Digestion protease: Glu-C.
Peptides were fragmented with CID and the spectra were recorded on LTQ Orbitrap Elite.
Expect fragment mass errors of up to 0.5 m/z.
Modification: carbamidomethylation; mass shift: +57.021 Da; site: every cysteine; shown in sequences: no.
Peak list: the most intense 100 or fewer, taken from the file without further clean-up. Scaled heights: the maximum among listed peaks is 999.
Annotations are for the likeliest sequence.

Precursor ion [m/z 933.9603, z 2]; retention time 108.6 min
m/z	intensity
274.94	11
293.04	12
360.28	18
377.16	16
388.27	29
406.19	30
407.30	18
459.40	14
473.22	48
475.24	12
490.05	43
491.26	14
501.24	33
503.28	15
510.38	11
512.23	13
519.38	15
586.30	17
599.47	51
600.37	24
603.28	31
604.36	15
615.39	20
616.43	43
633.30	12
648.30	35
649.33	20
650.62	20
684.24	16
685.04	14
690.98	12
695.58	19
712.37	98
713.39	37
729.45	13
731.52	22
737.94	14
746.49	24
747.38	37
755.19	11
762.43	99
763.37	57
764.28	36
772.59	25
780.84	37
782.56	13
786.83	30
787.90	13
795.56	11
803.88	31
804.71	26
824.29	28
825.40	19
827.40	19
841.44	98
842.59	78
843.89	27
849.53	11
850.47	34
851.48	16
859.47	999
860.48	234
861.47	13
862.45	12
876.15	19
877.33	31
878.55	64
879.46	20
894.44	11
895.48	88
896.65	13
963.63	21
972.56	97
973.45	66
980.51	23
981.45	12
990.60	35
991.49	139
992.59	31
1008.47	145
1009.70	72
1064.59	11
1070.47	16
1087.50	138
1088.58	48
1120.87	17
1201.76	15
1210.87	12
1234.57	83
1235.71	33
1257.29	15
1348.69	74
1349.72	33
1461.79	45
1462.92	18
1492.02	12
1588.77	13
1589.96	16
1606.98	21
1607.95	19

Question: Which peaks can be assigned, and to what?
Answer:
648.30,y(6)
859.47,y(8) +PN
972.56,y(9) +I
1087.50,y(10) +D
1234.57,y(11) +F
1348.69,y(12) +N
1461.79,y(13) +L
731.52,y(13)²⁺
406.19,b(3) +EYI
895.48,b(7)
1008.47,b(8) +I
841.44,y(8)-H2O
388.27,b(3)-H2O
501.24,b(4)-H2O
615.39,b(5)-H2O
616.43,b(5)-NH3
877.33,b(7)-H2O
878.55,b(7)-NH3
990.60,b(8)-H2O
991.49,b(8)-NH3
980.51,a(8)
762.43,y(7) or b(6)-H2O
860.48,y(8)+i
879.46,b(7)-NH3+i
896.65,b(7)+i
973.45,y(9)+i
992.59,b(8)-NH3+i
1235.71,y(11)+i
1349.72,y(12)+i
1462.92,y(13)+i

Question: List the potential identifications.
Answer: EYILNFDIPNGKSDLE
Probability correct: 99%